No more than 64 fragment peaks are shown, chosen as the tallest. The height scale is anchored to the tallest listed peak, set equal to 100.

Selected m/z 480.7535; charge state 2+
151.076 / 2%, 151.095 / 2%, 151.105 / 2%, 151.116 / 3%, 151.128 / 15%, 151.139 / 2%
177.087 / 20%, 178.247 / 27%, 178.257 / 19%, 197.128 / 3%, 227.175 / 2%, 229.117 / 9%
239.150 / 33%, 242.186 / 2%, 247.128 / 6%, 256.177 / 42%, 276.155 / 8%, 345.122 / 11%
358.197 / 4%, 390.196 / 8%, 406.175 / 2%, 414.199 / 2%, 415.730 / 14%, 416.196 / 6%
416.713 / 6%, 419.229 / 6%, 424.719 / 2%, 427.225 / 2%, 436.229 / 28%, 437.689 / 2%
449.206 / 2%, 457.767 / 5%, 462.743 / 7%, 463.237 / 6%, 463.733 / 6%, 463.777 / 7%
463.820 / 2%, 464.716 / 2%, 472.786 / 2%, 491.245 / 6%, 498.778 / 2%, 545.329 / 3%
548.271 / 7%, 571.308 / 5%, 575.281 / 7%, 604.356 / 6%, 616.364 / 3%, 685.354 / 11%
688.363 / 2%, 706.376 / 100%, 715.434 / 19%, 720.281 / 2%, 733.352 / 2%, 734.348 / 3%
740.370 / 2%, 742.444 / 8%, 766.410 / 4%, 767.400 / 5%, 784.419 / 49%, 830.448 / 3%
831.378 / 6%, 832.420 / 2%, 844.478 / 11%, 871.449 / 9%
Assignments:
177.087  y2
276.155  y3
390.196  y4
491.245  y5
227.175  b2
571.308  b5
685.354  b6
784.419  b7
871.449  b8
766.410  b7-H2O
767.400  b7-NH3
Possible peptides:
  ILDQTNVSA (99%)
Formula: C40H69N11O16
Precursor mass error: +0.1 ppm
Matched intensity: 21%
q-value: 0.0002
Neutral mass: 959.492 Da
Order taken from the database: D3-Q4

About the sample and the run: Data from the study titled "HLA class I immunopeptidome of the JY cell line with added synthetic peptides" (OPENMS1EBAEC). Taxonomy: Homo sapiens. Conditions of this sample: strain: JY cell line. These are peptides measured without any protease digest. Fragmentation method: CID.